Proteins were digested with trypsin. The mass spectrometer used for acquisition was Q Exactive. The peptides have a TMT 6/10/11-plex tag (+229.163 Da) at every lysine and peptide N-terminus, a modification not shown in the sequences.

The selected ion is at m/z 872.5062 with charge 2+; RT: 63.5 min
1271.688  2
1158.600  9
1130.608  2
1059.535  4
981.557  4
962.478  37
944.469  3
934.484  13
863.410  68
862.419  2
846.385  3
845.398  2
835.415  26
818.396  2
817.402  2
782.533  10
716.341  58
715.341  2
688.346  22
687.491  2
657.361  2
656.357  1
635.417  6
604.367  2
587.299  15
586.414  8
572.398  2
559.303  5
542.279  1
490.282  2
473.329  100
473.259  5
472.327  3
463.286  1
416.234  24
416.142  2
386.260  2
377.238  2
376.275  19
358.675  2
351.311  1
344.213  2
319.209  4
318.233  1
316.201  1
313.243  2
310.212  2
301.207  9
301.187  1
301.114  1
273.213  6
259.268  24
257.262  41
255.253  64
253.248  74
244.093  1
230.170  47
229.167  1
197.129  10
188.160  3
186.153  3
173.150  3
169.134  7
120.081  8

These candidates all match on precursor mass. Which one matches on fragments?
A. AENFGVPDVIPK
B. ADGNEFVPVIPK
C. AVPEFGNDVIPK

Option B: ADGNEFVPVIPK. Matched b and y ions per candidate: 7 for A, 14 for B and 7 for C.

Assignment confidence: 99%
Matched peaks: y_1 (376.275) | y_2 (473.329) | y_3 (586.414) | y_5 (782.533) | b_1 (301.207) | b_2 (416.234) | b_3 (473.259) | b_4 (587.299) | b_5 (716.341) | b_6 (863.410) | b_7 (962.478) | b_8 (1059.535) | b_9 (1158.600) | b_10 (1271.688) | b_6-H2O (845.398) | b_6-NH3 (846.385) | b_7-H2O (944.469) | a_1 (273.213) | a_4 (559.303) | a_5 (688.346) | a_6 (835.415) | a_7 (934.484) | a_9 (1130.608) | int. VP-CO (169.134) | int. VP (197.129) | int. NE (244.093) | int. GNE (301.114) | int. PVI (310.212) | int. DGNE (416.142) | imm(F) (120.081) | cleaved tag (230.170)